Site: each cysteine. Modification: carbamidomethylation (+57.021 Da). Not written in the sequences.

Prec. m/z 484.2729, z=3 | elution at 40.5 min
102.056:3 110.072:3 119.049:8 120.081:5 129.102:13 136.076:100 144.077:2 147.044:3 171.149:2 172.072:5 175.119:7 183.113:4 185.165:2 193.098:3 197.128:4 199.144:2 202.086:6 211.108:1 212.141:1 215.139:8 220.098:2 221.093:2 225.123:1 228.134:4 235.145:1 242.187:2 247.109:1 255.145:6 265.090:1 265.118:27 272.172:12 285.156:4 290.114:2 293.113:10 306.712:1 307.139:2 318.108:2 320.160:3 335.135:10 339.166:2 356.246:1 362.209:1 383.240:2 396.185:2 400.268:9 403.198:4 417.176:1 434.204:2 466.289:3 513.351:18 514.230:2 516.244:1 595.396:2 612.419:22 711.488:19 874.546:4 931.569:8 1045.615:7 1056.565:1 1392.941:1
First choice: YEINGYVVIKPR [99%]
Molecular formula: C68H107N17O18 | Calculated monoisotopic mass: 1449.7980 Da | Mass error: -0.8 ppm | Explained intensity: 78% | Backbone bonds with an ion: 10 of 11 | Termini: one end was not made by the enzyme | Stretches of unproven order: Y1-E2
Annotated peaks:
m/z 102.056: immonium E
m/z 136.076: immonium Y
m/z 144.077: int(NG-CO)
m/z 171.149: int(VV-CO)
m/z 172.072: int(NG)
m/z 175.119: y1
m/z 193.098: int(GY-CO)
m/z 199.144: int(VV)
m/z 221.093: int(GY)
m/z 228.134: int(IN)
m/z 242.187: int(IK)
m/z 255.145: y2-NH3
m/z 265.118: a2
m/z 272.172: y2
m/z 285.156: int(ING)
m/z 293.113: b2
m/z 306.712: y5^2
m/z 320.160: int(GYV)
m/z 335.135: int(NGY)
m/z 356.246: y6^2
m/z 362.209: int(YVV)
m/z 383.240: y3-NH3
m/z 400.268: y3
m/z 434.204: int(NGYV)
m/z 466.289: y8^2
m/z 513.351: y4
m/z 595.396: y5-NH3
m/z 612.419: y5
m/z 711.488: y6
m/z 874.546: y7
m/z 931.569: y8
m/z 1045.615: y9

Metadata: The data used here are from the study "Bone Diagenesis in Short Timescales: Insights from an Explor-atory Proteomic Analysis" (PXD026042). The sample was prepared from Rattus rattus. Sample conditions: material: limb bone; extract: acid-insoluble guanidine hydrochloride extract. The protein sample was treated with trypsin for digestion. What were the spectra measured on? Q Exactive HF.